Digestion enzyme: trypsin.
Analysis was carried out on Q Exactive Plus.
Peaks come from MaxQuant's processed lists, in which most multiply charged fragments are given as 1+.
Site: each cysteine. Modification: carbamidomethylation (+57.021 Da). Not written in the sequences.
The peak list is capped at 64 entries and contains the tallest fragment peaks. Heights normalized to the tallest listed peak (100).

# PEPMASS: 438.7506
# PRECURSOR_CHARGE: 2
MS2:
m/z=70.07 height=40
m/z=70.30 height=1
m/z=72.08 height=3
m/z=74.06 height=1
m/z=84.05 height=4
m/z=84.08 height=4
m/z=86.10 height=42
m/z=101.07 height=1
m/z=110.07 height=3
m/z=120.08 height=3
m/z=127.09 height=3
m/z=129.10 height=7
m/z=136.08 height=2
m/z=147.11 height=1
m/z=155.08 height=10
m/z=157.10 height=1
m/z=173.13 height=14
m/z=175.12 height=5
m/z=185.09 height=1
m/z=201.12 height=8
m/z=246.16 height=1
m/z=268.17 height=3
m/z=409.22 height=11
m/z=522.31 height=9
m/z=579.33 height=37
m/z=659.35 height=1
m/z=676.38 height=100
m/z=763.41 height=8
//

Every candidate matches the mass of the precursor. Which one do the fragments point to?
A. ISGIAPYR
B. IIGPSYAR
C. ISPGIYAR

ISPGIYAR, labeled C. Ion types: b and y; matched: 4 for A, 4 for B and 8 for C.

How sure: confident, 99%
Marked peaks:
| m/z | ion |
|---|---|
| 175.12 | y1 |
| 246.16 | y2 |
| 409.22 | y3 |
| 522.31 | y4 |
| 579.33 | y5 |
| 676.38 | y6 |
| 763.41 | y7 |
| 201.12 | b2 |
| 659.35 | y6-NH3 |
| 173.13 | a2 |
| 127.09 | internal PG-CO |
| 155.08 | internal PG |
| 157.10 | internal SP-CO |
| 185.09 | internal SP |
| 268.17 | internal PGI |
| 70.07 | P immonium |
| 86.10 | L/I immonium |
| 136.08 | Y immonium |